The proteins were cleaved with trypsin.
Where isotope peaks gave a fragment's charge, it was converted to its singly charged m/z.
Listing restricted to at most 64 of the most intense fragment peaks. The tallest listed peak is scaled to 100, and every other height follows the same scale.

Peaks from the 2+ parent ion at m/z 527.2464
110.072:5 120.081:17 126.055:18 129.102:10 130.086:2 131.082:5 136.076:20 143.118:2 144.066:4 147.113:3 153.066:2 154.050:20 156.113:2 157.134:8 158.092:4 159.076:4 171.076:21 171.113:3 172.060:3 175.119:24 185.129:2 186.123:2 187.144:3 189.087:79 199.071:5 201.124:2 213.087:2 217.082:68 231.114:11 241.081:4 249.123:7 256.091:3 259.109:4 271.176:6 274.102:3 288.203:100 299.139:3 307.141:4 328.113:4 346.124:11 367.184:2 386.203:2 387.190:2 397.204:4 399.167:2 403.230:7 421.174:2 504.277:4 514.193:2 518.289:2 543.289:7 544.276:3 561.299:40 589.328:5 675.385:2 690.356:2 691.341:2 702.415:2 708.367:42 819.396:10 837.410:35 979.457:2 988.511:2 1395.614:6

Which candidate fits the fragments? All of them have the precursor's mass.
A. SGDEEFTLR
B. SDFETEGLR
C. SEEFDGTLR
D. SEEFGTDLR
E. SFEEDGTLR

D. Matched b and y ions per candidate: 2 for A, 2 for B, 7 for C, 9 for D and 4 for E.

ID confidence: firm, 99%
Assigned peaks:
120.08	immonium F
131.08	internal GT-CO
158.09	y(1)-NH3
159.08	internal GT
175.12	y(1)
189.09	a(2)
199.07	b(2)-H2O
217.08	b(2)
256.09	internal GTD-H2O
271.18	y(2)-NH3
274.10	internal GTD
288.20	y(2)
328.11	b(3)-H2O
346.12	b(3)
386.20	y(3)-NH3
387.19	internal GTDL
403.23	y(3)
421.17	internal FGTD
504.28	y(4)
543.29	y(5)-H2O
544.28	y(5)-NH3
561.30	y(5)
690.36	y(6)-H2O
691.34	y(6)-NH3
708.37	y(6)
819.40	y(7)-H2O
837.41	y(7)